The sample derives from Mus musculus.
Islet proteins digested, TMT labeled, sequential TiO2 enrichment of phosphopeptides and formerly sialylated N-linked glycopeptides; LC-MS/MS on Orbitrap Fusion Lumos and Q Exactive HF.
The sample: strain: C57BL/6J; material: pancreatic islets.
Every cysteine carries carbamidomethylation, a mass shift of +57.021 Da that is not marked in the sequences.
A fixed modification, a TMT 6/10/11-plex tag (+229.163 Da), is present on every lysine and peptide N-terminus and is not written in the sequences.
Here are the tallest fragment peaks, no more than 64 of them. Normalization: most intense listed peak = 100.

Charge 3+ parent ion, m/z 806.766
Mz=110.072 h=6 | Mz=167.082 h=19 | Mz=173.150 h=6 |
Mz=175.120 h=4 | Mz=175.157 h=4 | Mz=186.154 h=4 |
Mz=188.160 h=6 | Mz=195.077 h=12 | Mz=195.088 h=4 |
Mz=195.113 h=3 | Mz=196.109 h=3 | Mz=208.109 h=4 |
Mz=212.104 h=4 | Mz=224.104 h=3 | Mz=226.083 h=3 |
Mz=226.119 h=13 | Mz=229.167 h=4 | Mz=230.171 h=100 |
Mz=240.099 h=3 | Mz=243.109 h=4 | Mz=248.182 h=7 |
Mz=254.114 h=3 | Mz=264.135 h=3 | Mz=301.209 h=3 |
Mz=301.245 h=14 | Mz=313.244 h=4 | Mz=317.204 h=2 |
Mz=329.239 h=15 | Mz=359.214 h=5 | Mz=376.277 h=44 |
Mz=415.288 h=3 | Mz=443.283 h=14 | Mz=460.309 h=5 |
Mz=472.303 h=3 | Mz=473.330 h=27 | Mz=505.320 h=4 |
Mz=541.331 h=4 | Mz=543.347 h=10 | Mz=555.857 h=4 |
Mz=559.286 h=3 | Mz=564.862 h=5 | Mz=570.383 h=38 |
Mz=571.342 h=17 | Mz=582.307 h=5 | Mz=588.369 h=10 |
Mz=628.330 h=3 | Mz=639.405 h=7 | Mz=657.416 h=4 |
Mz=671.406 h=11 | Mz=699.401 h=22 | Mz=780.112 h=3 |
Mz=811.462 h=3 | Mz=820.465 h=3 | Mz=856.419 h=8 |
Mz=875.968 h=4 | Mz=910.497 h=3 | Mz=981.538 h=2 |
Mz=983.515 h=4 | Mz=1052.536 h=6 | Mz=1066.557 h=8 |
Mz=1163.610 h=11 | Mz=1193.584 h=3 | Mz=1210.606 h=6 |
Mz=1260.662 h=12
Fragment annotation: {"195.113": "int(PP)", "212.104": "int(PN)", "226.119": "int(QP)", "230.171": "intact tag", "243.109": "int(NQ)", "301.245": "a1", "329.239": "b1", "376.277": "y1", "415.288": "a2", "443.283": "b2", "472.303": "int(KN)", "473.330": "y2", "543.347": "a3", "555.857": "y6-H3PO4²⁺", "570.383": "y3", "571.342": "b3", "639.405": "y4-H3PO4", "671.406": "a4", "699.401": "b4", "811.462": "y11-H3PO4²⁺", "875.968": "b12-H3PO4²⁺", "910.497": "b6", "981.538": "b7", "1193.584": "b9-NH3", "1210.606": "b9"}
Possible sequences:
#1 VNQQPNANDKNS(+79.97)PPK	near certain, 99%
PTMs: phosphorylation on S12 | Monoisotopic mass: 2417.2673 Da | Bond coverage: 10 of 14 | From protein: Ubiquitin carboxyl-terminal hydrolase 14 (Usp14, Q9JMA1) | Residues: 382-396 | Species: Mus musculus | Stretches of unproven order: P5-N6, N8-D9, K10-S12